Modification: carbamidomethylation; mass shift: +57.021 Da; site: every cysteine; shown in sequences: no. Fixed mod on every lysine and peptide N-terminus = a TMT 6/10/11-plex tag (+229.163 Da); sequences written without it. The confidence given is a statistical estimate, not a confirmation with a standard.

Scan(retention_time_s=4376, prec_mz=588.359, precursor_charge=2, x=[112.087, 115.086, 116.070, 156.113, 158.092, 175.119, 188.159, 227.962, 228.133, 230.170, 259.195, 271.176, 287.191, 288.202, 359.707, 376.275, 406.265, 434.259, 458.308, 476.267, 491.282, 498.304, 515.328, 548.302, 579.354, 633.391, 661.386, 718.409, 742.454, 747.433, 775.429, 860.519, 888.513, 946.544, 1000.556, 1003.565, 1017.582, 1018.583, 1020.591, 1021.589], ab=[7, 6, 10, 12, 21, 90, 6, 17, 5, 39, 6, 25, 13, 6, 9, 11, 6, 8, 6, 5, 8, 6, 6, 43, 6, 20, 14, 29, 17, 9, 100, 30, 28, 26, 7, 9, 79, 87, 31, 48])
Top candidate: GFGGIGGILR (0.99)
Cleavages seen: 9 of 9 | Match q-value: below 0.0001 | Source protein: Eukaryotic peptide chain release factor subunit 1 (eRF1, Q9VPH7) | Species: Drosophila melanogaster | Neutral mass: 1174.703 Da | Stretches of unproven order: none
Peaks accounted for: y1 = 175.119; y2 = 288.202; y4 = 458.308; y5 = 515.328; y8 = 742.454; b1 = 287.191; b2 = 434.259; b3 = 491.282; b4 = 548.302; b5 = 661.386; b6 = 718.409; b7 = 775.429; b8 = 888.513; y1-NH3 = 158.092; y2-NH3 = 271.176; y5-NH3 = 498.304; a1 = 259.195; a2 = 406.265; a5 = 633.391; a7 = 747.433; a8 = 860.519; precursor-H2O²⁺ = 579.354; int GGI = 228.133; imm(R-NH3) = 112.087; cleaved tag = 230.170

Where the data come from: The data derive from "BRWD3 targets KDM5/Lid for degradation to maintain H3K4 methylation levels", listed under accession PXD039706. Species sampled: Drosophila melanogaster. Recorded for this sample: material: embryos; time: 18-24 h after egg laying; extract: anti-HA immunoprecipitation; mixed conditions: BRWD3-HA IP and Oregon-R control IP, 3 replicates each. Proteins were cut into peptides with trypsin. MS instrument: Orbitrap Fusion | fragmentation: HCD.